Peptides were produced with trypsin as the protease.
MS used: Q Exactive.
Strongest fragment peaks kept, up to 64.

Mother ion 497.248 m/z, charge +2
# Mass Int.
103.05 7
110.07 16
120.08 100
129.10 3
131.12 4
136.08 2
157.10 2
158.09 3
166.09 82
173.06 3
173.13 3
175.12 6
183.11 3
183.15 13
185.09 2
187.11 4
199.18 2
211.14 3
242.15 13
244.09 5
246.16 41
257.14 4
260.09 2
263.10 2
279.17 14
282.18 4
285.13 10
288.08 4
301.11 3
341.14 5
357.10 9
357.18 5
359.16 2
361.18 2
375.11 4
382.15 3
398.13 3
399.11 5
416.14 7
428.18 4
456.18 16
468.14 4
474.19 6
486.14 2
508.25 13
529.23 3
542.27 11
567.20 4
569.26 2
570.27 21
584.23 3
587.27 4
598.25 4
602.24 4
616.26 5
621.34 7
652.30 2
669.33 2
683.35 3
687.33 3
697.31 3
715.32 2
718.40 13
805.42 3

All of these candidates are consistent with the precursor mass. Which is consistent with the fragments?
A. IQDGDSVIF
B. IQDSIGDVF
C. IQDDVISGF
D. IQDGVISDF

It's A: IQDGDSVIF. Matched b and y ions: 7 for A, 3 for B, 3 for C and 3 for D.

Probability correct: 0.99
Identified fragments: 120.08 is Imm-F, 166.09 is y1, 173.06 is int. DG, 187.11 is int. SV, 242.15 is b2, 244.09 is int. QD, 260.09 is int. GDS, 279.17 is y2, 288.08 is int. DGD, 301.11 is int. QDG, 357.18 is b3, 359.16 is int. GDSV, 375.11 is int. DGDS, 416.14 is int. QDGD, 529.23 is b5, 598.25 is b6-H2O, 616.26 is b6, 687.33 is a7, 697.31 is b7-H2O, 715.32 is b7